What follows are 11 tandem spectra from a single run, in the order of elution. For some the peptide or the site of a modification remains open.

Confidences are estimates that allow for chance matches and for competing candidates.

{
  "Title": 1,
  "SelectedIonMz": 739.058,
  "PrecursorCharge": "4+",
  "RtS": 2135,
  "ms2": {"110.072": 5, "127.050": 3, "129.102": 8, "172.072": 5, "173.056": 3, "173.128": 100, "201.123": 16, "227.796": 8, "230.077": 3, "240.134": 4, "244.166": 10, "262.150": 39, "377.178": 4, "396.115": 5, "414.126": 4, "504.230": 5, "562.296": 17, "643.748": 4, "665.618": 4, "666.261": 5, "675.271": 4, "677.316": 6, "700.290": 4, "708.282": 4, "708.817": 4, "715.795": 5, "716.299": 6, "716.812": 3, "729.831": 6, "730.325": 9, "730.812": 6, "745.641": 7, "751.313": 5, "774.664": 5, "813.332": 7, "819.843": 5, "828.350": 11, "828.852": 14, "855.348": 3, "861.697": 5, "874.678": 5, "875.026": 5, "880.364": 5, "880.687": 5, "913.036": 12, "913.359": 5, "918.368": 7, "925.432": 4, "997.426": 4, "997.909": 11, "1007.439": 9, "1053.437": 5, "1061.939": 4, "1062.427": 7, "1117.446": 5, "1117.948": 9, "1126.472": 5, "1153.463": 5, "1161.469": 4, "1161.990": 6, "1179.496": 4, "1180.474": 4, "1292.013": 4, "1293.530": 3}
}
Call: SLNGGSDAQ[+0.9840]ESNHPQHNGDSNEDGKDSR (very low, 30%); alternatively SLNGGSDAQESN[+0.9840]HPQHNGDSNEDGKDSR (very low, 25%); alternatively SLNGGSDAQESNHPQ[+0.9840]HNGDSNEDGKDSR (very low, 20%); alternatively SLN[+0.9840]GGSDAQESNHPQHNGDSNEDGKDSR (very low, 15%)
Annotated peaks, taking the likeliest candidate:
  110.072 Imm-H
  172.072 NG internal
  173.056 GD internal
  173.128 a2+
  201.123 b2+
  262.150 y2+
  377.178 y3+
  504.230 y9++
  562.296 y5+
  677.316 y6+
  715.795 y13++
  716.299 y13++ isotope
  751.313 y20+++
  813.332 y22+++
  819.843 y15-NH3++
  828.350 y15++
  828.852 y15++ isotope
  880.364 y25+++
  918.368 y26+++
  997.426 y18++
  1007.439 y9+
  1053.437 y19-NH3++
  1061.939 y19++
  1117.446 y20-H2O++
  1117.948 y20-NH3++
  1126.472 y20++
  1153.463 y21-NH3++
  1161.469 b12+
  1161.990 y21++
  1179.496 y11+
  1293.530 y12+

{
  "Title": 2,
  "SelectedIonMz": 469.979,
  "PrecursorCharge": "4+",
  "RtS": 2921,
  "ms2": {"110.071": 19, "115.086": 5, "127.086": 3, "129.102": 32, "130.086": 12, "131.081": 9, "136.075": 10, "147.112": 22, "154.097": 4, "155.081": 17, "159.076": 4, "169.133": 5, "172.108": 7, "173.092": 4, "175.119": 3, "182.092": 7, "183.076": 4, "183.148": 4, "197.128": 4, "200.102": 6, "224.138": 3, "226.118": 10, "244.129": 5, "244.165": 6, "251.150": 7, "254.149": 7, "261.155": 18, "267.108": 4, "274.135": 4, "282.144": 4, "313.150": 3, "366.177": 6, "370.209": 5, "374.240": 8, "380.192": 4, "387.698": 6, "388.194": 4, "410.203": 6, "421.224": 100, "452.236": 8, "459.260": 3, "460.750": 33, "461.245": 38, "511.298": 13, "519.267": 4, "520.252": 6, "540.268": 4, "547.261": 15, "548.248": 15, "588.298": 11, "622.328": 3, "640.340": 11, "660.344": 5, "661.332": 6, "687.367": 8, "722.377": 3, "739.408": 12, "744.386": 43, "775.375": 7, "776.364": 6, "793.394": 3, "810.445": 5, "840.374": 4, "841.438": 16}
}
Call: SATAQPQNPDMTHTIHK (very low, 30%); alternatively QMSSQNSPSRLSMQPAK (very low, 5%); alternatively another sequence or form (moderate, 65%)
Annotated peaks, taking the likeliest candidate:
  110.071 Imm-H
  129.102 y1-H2O+
  130.086 y1-NH3+
  131.081 a2+
  147.112 y1+
  159.076 b2+
  313.150 b4-H2O+
  540.268 y9++
  661.332 y11++

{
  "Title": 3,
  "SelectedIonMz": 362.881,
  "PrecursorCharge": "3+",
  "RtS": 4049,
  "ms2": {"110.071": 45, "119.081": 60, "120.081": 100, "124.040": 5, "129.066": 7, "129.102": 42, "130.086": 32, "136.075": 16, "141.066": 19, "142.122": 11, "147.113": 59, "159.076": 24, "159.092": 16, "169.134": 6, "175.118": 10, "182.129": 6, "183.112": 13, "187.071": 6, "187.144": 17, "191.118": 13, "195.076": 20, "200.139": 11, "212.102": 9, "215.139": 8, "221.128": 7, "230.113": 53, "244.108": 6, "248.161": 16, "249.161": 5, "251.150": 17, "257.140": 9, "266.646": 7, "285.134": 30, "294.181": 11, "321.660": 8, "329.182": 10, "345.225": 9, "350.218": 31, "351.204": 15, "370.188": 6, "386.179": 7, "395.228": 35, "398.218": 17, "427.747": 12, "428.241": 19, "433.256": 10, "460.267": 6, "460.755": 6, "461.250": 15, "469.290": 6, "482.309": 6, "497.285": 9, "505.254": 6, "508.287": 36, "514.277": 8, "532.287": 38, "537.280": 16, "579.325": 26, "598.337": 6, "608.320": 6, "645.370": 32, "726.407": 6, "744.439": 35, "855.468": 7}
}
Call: QQFKILNVP (high, 95%)
Annotated peaks:
  120.081 Imm-F
  215.139 y2+
  266.646 b4++
  329.182 y3+
  386.179 b3-H2O+
  427.747 b7-H2O++
  428.241 b7-NH3++
  514.277 b4-H2O+
  532.287 b4+
  645.370 b5+
  855.468 b7-NH3+

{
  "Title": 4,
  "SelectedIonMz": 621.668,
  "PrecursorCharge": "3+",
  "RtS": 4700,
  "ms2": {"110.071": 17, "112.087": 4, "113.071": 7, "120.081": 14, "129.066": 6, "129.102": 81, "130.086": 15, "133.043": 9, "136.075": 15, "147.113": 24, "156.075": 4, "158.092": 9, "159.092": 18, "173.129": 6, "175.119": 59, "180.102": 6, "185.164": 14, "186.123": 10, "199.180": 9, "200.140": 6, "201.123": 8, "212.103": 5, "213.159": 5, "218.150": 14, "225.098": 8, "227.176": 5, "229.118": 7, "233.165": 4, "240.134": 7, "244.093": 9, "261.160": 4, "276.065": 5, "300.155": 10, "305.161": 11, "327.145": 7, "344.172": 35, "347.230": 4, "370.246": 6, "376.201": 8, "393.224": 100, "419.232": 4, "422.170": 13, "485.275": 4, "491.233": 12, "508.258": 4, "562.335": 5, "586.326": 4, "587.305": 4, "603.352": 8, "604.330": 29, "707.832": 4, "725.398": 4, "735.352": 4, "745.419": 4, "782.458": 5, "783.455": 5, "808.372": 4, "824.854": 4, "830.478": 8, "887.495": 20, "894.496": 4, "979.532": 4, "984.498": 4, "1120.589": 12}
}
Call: AGKLDEKPETFESLVAK isolated at M+1 (high, 90%)
Annotated peaks:
  120.081 b3-H2O++
  129.066 b2+
  129.102 y1-H2O+
  130.086 y1-NH3+
  147.113 y1+
  200.140 y2-H2O+
  201.123 y2-NH3+
  218.150 y2+
  240.134 b3-NH3+
  370.246 b4+
  485.275 b5+
  894.496 y8+
  1120.589 y10+

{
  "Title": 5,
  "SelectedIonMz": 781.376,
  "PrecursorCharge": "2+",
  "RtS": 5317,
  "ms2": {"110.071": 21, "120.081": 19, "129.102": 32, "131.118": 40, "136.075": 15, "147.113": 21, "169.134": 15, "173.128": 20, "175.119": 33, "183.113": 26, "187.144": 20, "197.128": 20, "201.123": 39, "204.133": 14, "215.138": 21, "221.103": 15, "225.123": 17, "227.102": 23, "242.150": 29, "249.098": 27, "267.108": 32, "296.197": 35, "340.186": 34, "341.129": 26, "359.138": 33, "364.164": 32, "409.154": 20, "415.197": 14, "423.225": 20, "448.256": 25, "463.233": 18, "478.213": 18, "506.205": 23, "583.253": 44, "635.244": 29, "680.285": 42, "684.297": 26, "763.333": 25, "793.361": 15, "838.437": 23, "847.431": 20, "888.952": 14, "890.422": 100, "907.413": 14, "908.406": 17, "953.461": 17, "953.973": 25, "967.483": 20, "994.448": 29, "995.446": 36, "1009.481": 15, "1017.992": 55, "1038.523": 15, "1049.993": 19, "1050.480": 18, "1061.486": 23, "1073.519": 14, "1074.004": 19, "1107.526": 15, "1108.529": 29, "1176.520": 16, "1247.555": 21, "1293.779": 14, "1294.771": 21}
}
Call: VTLADGNPLGC[+57.0215]VC[+57.0215]GK isolated at M+1 (very high, 99%)
Annotated peaks:
  129.102 y1-H2O+
  147.113 y1+
  173.128 a2+
  183.113 b2-H2O+
  201.123 b2+
  204.133 y2+
  296.197 b3-H2O+
  364.164 y3+
  463.233 y4+
  680.285 y6+
  793.361 y7+
  890.422 y8+
  1061.486 y10+
  1176.520 y11+
  1247.555 y12+

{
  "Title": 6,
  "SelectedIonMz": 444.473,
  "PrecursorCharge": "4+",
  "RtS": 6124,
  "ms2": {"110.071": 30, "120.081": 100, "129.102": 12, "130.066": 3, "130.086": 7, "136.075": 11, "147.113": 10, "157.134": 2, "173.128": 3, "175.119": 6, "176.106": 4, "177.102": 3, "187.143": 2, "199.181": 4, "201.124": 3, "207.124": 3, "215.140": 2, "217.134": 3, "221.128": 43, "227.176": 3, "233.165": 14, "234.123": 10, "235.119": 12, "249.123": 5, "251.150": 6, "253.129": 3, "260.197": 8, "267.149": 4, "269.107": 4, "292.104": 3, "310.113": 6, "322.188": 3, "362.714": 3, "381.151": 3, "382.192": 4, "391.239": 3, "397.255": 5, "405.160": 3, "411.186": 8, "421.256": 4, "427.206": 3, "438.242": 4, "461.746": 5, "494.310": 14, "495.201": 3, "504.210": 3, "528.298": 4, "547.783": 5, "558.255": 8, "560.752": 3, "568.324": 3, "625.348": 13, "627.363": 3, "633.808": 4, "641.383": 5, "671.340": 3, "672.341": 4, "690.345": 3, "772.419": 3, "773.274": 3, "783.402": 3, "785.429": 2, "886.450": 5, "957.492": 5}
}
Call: TFFIGDHANMFPHLK (very high, 99%)
Annotated peaks:
  110.071 Imm-H
  120.081 Imm-F
  129.102 y1-H2O+
  130.086 y1-NH3+
  147.113 y1+
  207.124 PH-CO internal
  221.128 a2+
  235.119 PH internal
  249.123 b2+
  251.150 HL internal
  260.197 y2+
  310.113 GDH internal
  381.151 GDHA internal
  397.255 y3+
  494.310 y4+
  547.783 y9++
  633.808 y11++
  641.383 y5+
  690.345 y12++
  772.419 y6+
  886.450 y7+
  957.492 y8+

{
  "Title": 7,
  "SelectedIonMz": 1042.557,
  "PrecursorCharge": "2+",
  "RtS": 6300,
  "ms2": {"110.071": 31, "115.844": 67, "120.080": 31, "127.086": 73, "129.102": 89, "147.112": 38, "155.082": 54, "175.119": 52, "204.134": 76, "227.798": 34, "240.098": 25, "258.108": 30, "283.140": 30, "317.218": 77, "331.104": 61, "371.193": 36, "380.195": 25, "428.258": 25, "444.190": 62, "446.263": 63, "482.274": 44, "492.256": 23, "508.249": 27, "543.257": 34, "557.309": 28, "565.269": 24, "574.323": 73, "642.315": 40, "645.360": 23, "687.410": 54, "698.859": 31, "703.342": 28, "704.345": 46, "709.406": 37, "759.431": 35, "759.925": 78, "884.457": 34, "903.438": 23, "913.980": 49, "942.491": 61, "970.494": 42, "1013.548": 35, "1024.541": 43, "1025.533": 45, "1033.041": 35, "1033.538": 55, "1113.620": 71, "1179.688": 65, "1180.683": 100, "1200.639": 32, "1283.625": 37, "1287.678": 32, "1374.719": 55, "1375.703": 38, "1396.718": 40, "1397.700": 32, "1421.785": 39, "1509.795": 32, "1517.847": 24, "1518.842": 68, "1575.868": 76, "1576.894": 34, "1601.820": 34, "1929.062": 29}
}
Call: AKGPGAGGLSSSPSEILQELGK isolated at M+1 (very high, 99%)
Annotated peaks:
  129.102 y1-H2O+
  147.112 y1+
  204.134 y2+
  283.140 GPGA internal
  317.218 y3+
  371.193 LQE internal
  428.258 y4-H2O+
  446.263 y4+
  482.274 b6+
  574.323 y5+
  642.315 b15++
  687.410 y6+
  698.859 b16++
  709.406 b9+
  913.980 y19++
  942.491 y20++
  970.494 b12+
  1033.041 precursor-H2O++
  1033.538 precursor-NH3++
  1113.620 y10+
  1200.639 y11+
  1283.625 b15+
  1287.678 y12+
  1374.719 y13+
  1396.718 b16+
  1509.795 b17+
  1601.820 y16+

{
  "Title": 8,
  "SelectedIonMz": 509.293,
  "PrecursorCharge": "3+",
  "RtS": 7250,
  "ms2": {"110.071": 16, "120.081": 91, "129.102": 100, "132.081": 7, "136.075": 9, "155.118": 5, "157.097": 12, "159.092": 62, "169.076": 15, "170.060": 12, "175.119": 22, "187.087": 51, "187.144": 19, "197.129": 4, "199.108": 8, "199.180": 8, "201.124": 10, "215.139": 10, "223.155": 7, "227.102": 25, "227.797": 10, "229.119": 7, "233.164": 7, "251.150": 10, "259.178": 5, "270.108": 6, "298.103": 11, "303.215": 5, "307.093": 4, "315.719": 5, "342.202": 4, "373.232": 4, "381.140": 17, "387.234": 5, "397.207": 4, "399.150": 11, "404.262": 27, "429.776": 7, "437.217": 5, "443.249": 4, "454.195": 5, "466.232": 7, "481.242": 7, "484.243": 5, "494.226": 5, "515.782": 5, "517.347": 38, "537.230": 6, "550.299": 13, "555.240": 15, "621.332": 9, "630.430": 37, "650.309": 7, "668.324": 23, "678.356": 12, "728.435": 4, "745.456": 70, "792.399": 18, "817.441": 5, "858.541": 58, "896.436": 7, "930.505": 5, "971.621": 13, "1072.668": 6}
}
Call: GVD[-18.0106]EATIIDILTKR (low, 45%); alternatively GVDE[-18.0106]ATIIDILTKR (very low, 35%); alternatively GVDEAT[-18.0106]IIDILTKR (very low, 5%)
Annotated peaks, taking the likeliest candidate:
  129.102 a2+
  157.097 b2+
  175.119 y1+
  187.144 TI-CO internal
  197.129 TI-H2O internal
  201.124 ID-CO internal
  215.139 TI internal
  229.119 ID internal
  259.178 y4++
  298.103 D[-18.0106]EA internal
  303.215 y2+
  315.719 y5++
  342.202 IID internal
  373.232 y6++
  387.234 y3-NH3+
  399.150 D[-18.0106]EAT internal
  404.262 y3+
  429.776 y7++
  443.249 TIID internal
  454.195 b5+
  517.347 y4+
  537.230 b6-H2O+
  555.240 b6+
  630.430 y5+
  650.309 b7-H2O+
  668.324 b7+
  728.435 y6-NH3+
  745.456 y6+
  858.541 y7+
  896.436 b9+
  971.621 y8+
  1072.668 y9+

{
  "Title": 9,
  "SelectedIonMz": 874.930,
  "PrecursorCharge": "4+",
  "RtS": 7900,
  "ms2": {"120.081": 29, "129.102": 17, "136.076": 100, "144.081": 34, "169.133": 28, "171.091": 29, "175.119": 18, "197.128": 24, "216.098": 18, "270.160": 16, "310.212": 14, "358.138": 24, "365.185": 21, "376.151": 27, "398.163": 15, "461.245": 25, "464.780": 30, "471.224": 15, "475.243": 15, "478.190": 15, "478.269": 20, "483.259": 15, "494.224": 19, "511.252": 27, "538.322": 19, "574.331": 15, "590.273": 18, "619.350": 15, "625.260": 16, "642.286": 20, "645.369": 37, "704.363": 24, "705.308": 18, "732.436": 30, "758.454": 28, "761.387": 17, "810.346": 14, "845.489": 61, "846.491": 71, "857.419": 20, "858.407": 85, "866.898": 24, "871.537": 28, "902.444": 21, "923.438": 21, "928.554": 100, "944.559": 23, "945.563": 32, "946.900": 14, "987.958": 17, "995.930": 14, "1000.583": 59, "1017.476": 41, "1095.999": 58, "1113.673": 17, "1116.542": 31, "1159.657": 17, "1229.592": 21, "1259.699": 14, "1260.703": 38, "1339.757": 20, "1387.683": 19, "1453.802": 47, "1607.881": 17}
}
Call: TC[+57.0215]EWIHDSSLSASC[+57.0215]KEVVDSYLPVILDMIK isolated at M+1 (low, 60%); alternatively another sequence or form (low, 40%)
Annotated peaks:
  129.102 y1-H2O+
  136.076 Imm-Y
  464.780 y8++
  619.350 y5+
  732.436 y6+
  928.554 y8+
  995.930 b17++

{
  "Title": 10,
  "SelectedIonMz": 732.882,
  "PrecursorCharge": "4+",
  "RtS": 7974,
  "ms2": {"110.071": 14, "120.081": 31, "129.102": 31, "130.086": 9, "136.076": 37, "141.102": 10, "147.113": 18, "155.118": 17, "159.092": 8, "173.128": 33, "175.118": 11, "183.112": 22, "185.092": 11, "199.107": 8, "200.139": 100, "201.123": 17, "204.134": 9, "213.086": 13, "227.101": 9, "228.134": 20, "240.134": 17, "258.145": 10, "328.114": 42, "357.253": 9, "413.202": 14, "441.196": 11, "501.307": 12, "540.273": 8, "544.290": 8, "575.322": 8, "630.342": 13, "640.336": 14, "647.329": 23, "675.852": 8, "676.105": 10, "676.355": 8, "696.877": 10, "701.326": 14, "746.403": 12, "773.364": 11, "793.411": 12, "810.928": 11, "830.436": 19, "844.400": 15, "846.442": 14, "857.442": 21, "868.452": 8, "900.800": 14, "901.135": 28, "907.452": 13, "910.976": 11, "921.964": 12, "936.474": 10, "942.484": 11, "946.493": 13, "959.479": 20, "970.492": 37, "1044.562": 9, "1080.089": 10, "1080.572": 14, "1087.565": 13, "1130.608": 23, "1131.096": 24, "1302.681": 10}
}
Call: NLPDDITAALGRFDEVLKEANQQIEK isolated at M+1 (high, 90%)
Annotated peaks:
  120.081 Imm-F
  129.102 y1-H2O+
  130.086 y1-NH3+
  147.113 y1+
  200.139 a2+
  228.134 b2+
  258.145 y2-H2O+
  328.114 PDD internal
  441.196 LPDD internal
  544.290 y9++
  675.852 y24++++
  676.105 y24++++ isotope
  676.355 y24++++ 2nd isotope
  830.436 y7+
  868.452 y23+++
  900.800 y24+++
  901.135 y24+++ isotope
  959.479 y8+
  1044.562 y18++
  1087.565 y9+
  1130.608 y20++

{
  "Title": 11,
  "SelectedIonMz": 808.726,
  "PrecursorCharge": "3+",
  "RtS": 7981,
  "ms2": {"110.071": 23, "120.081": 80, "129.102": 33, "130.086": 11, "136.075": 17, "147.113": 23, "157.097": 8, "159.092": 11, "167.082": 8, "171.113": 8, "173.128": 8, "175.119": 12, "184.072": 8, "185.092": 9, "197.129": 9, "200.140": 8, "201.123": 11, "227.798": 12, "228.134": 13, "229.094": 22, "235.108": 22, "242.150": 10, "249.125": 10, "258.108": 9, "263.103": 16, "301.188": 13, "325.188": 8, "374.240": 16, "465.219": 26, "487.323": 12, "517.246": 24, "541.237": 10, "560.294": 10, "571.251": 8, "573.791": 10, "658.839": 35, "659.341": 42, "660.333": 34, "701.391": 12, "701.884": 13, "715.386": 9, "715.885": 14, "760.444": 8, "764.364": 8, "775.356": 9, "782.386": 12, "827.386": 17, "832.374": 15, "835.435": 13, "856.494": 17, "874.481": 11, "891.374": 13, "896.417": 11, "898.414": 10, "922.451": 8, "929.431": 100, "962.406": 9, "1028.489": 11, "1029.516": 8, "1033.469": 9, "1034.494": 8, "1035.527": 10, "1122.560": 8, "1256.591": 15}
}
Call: DFFTSLAASINPMVPGDTSEAPR isolated at M+1 (high, 90%)
Annotated peaks:
  120.081 Imm-F
  175.119 y1+
  235.108 a2+
  263.103 b2+
  325.188 INP internal
  465.219 y9++
  660.333 y6+
  764.364 b7-H2O+
  775.356 y7+
  832.374 y8+
  929.431 y9+
  1028.489 y10+
  1035.527 b10-H2O+
  1256.591 y12+

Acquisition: The sample was prepared from Mus musculus. The enzyme used for digestion was trypsin. Mass spectrometer: Orbitrap Exploris 480. Fragmentation method: HCD.